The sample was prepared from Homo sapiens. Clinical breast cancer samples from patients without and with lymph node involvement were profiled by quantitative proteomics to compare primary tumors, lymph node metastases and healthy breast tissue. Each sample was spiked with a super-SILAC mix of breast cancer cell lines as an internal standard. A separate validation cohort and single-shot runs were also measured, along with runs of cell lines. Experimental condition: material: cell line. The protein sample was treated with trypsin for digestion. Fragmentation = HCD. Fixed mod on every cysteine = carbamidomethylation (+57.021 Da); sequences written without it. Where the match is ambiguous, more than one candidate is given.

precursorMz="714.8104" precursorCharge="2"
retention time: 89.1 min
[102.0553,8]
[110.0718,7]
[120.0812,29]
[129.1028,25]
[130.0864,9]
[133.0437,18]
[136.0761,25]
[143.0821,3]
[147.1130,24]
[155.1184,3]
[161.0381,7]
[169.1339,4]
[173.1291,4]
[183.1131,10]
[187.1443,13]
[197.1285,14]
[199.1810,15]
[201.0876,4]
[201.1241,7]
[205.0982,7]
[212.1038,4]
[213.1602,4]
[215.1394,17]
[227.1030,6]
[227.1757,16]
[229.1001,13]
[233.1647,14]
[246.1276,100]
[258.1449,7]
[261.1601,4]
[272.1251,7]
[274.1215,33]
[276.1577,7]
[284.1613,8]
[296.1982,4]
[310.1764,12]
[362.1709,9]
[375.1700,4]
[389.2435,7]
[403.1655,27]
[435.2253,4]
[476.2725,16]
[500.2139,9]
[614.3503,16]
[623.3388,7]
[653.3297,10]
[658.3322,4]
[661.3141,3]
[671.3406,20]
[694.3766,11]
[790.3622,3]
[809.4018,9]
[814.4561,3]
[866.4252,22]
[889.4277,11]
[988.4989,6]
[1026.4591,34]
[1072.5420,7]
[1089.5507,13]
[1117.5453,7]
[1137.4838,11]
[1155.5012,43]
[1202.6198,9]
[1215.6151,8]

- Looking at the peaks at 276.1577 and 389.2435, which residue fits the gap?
  A residue mass of 113.0841, that of leucine or isoleucine (L/I), matches the observed gap of 113.0858.

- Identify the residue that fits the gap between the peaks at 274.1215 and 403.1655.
  The match is glutamate (E): gap 129.0440, residue mass 129.0426.

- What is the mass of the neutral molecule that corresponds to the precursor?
  In daltons, 1427.606, from (m/z − 1.00728) × 2.

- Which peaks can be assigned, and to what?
  147.11 = y1 +K; 276.16 = y2 +E; 389.24 = y3 +L; 476.27 = y4 +S; 623.34 = y5 +F; 694.38 = y6 +A; 809.40 = y7 +D; 866.43 = y8 +G; 1026.46 = y9 +C; 1155.50 = y10 +E; 274.12 = b2 +CL; 403.17 = b3 +E; 129.10 = y1-H2O; 130.09 = y1-NH3; 258.14 = y2-H2O; 1137.48 = y10-H2O; 133.04 = a1; 246.13 = a2; 375.17 = a3; 173.13 = internal SL-CO; 183.11 = internal SL-H2O; 201.12 = internal SL; 102.06 = E immonium; 120.08 = F immonium

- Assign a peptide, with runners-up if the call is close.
  CLECGDAFSLEK
Confidence in the match: firm, 99%

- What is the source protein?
  Zinc finger protein 687 (ZNF687, Q8N1G0), residues 535 to 546.